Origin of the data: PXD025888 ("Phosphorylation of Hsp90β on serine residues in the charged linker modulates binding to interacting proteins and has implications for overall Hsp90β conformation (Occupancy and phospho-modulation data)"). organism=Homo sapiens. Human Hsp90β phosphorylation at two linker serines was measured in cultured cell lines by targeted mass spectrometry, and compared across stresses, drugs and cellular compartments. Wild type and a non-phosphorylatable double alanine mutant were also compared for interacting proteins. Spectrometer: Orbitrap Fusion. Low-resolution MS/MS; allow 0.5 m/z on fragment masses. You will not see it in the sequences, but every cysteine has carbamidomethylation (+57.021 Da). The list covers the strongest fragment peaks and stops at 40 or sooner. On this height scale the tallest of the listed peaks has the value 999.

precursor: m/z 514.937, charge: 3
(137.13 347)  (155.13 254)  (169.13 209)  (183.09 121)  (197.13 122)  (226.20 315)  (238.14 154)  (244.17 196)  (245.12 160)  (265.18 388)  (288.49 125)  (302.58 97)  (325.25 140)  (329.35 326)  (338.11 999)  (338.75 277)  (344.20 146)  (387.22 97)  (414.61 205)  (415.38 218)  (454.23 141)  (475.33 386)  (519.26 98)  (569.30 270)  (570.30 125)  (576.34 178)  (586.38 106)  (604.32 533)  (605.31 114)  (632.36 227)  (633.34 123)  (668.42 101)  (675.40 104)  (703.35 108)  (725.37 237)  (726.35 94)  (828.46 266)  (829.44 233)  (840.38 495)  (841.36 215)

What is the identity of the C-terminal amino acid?
K, lysine.

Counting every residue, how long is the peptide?
Peptide length = 14 residues.

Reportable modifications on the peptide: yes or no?
Yes, a heavy SILAC label on R1, a heavy SILAC label on K2 and a heavy SILAC label on K14.

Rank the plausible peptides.
R(+10)K(+8)GDEVDGVDEVAK(+8) [near certain, 99%]

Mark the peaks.
155.13 (y1+), 226.20 (y2+), 325.25 (y3+), 454.23 (y4+), 569.30 (y5+), 668.42 (y6+), 725.37 (y7+), 840.38 (y8+), 475.33 (b4+), 238.14 (b4++), 604.32 (b5+), 302.58 (b5++), 703.35 (b6+), 137.13 (y1-H2O+), 586.38 (b5-H2O+), 576.34 (a5+), 675.40 (a6+), 570.30 (y5+ iso1), 605.31 (b5+ iso1), 726.35 (y7+ iso1), 841.36 (y8+ iso1)

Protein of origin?
Poly [ADP-ribose] polymerase 1 (PARP1, P09874), residues 208 to 221.

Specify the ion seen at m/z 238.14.
m/z 238.14 is labelled b4++, which refers to the first 4 residues (RKGD), charge 2+.

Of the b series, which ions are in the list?
b4, b5 and b6.

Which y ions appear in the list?
y1, y2, y3, y4, y5, y6, y7 and y8.